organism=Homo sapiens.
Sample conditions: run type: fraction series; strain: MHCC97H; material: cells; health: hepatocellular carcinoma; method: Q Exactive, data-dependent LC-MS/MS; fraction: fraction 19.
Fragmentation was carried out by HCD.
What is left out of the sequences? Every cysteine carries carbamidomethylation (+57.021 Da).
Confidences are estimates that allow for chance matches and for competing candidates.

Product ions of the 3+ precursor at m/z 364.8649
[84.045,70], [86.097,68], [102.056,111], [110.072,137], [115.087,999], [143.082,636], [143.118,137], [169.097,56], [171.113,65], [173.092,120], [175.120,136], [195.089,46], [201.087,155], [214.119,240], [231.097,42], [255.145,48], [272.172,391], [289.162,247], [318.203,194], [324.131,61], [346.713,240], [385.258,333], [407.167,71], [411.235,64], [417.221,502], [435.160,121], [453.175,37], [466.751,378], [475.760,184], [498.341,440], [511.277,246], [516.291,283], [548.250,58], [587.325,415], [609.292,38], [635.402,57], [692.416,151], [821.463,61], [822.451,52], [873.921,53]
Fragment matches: 175.12: y1 +R, 272.17: y2 +P, 385.26: y3 +I, 498.34: y4 +I, 635.40: y5 +H, 318.20: y5^2+, 692.42: y6 +G, 346.71: y6^2+, 821.46: y7 +E, 411.24: y7^2+, 475.76: y8^2+ +E, 511.28: y9^2+ +A, 143.08: b2 +AA, 255.15: y2-NH3, 466.75: y8-H2O^2+, 115.09: a2, 173.09: int(AE-CO), 195.09: int(GH), 201.09: int(AE), 324.13: int(EGH), 453.18: int(EEGH), 84.05: imm. E-H2O, 86.10: imm. L/I, 102.06: imm. E, 110.07: imm. H
Possible sequences: {"AAEEGHIIPR": "99%"}
PTMs: none
Calculated monoisotopic mass: 1091.5724 Da
Precursor error: +0.5 ppm
Intensity explained: 69%
Source protein: Tyrosyl-DNA phosphodiesterase 2 (TDP2, O95551)
Protein positions: 323-332
Order not shown by the fragments: none